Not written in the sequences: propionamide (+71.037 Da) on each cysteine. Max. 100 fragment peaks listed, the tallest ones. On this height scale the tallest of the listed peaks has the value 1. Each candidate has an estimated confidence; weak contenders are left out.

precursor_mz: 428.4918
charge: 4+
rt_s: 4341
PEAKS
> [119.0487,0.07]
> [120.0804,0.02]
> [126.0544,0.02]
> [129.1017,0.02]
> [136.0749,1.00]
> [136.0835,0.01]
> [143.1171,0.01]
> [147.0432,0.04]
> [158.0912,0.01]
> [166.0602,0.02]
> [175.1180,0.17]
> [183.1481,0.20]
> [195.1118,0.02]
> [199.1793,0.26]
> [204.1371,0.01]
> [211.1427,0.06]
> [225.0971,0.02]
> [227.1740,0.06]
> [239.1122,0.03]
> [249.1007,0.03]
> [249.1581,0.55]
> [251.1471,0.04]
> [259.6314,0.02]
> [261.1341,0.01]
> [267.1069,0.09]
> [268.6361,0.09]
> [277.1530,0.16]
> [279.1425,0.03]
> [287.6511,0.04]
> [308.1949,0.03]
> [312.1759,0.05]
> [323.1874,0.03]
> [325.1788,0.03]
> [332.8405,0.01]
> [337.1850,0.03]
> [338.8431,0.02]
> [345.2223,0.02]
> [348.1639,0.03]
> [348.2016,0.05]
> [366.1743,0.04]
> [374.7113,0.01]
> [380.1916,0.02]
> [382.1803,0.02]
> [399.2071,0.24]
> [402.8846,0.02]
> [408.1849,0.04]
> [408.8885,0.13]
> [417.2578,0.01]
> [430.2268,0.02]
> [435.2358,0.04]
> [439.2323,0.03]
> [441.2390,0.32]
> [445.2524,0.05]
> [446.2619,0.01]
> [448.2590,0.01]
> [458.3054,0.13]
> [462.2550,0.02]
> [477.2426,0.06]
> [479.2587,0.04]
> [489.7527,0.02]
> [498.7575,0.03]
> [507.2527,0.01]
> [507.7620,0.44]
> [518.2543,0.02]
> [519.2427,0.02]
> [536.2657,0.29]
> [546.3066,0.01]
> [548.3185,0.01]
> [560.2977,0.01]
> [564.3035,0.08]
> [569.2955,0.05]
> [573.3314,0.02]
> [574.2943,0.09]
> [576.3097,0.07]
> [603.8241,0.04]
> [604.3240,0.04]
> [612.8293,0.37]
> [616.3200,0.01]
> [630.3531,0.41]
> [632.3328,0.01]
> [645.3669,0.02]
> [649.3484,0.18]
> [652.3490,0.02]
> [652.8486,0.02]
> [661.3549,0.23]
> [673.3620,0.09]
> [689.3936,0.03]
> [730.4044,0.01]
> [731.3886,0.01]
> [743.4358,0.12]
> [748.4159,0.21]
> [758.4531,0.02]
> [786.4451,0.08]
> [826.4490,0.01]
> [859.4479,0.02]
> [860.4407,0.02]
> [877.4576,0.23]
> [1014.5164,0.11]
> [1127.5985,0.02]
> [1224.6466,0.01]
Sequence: YLLPPIHEVIHSHR, probability 0.99
PTMs: none | Elemental formula: C80H123N23O19 | Calculated mass: 1709.9366 Da | Error: +0.9 ppm | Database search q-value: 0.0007 | Source protein: Hyaluronan and proteoglycan link protein 2 (HAPLN2, Q9GZV7) | Measured neutral mass: 1709.938 Da | Cleavage: one end was not made by the enzyme
Peak labels: 175.1180 is y1, 312.1759 is y2, 399.2071 is y3, 536.2657 is y4, 268.6361 is y4 2+, 649.3484 is y5, 325.1788 is y5 2+, 748.4159 is y6, 374.7113 is y6 2+, 877.4576 is y7, 439.2323 is y7 2+, 1014.5164 is y8, 507.7620 is y8 2+, 338.8431 is y8 3+, 1127.5985 is y9, 564.3035 is y9 2+, 1224.6466 is y10, 612.8293 is y10 2+, 408.8885 is y10 3+, 661.3549 is y11 2+, 441.2390 is y11 3+, 277.1530 is b2, 158.0912 is y1-NH3, 382.1803 is y3-NH3, 518.2543 is y4-H2O, 519.2427 is y4-NH3, 259.6314 is y4-H2O 2+, 730.4044 is y6-H2O, 731.3886 is y6-NH3, 859.4479 is y7-H2O, 430.2268 is y7-H2O 2+, 498.7575 is y8-H2O 2+, 603.8241 is y10-H2O 2+, 652.3490 is y11-H2O 2+, 652.8486 is y11-NH3 2+, 249.1581 is a2, 183.1481 is LP-CO internal, 195.1118 is PP internal, 199.1793 is LL-CO internal, 211.1427 is LP internal, 225.0971 is HS internal, 227.1740 is LL internal, 239.1122 is HE-CO internal, 251.1471 is IH internal, 267.1069 is HE internal, 308.1949 is LPP internal, 348.1639 is HEV-H2O internal, 348.2016 is PIH internal, 366.1743 is HEV internal, 380.1916 is IHE internal, 445.2524 is PPIH internal, 477.2426 is PIHE internal, 479.2587 is IHEV internal, 574.2943 is PPIHE internal, 576.3097 is PIHEV internal, 673.3620 is PPIHEV internal, 689.3936 is PIHEVI internal, 136.0749 is Y immonium, 604.3240 is y10-H2O 2+ isotope

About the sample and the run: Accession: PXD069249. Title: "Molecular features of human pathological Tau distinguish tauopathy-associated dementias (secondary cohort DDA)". Sample: Homo sapiens. Conditions of this sample: material: brain tissue, Brodmann area 39; extract: sarkosyl-insoluble fraction; clinical group: corticobasal degeneration. Peptides were produced with trypsin as the protease. The instrument was Q Exactive HF, and the fragmentation method was HCD.